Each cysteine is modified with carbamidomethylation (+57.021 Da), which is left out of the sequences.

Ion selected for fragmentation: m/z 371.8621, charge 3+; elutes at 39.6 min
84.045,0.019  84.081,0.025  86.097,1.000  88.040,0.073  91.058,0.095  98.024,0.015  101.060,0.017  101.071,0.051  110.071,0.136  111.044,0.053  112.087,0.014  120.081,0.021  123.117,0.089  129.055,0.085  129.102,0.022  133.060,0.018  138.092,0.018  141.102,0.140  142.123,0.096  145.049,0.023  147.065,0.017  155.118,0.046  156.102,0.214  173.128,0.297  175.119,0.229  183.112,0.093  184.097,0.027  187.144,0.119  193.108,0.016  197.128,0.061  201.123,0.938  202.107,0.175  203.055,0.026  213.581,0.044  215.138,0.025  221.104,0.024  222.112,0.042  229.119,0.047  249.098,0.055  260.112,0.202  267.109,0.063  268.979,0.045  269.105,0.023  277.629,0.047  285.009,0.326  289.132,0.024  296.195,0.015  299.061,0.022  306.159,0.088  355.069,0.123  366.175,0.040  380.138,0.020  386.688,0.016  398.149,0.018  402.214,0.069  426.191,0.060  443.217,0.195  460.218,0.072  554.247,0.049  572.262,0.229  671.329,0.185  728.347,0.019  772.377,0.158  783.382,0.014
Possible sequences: none found
Observed mass: 1112.564 Da

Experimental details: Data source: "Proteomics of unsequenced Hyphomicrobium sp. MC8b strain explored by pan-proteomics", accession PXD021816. Source organism: Hyphomicrobium sp. MC8b. The sample: strain: MC8b; material: cells; medium: mineral minimal medium; time: exponential phase; genome: PRJEB40967. The proteins had been digested by trypsin. The mass spectrometer was Q Exactive HF.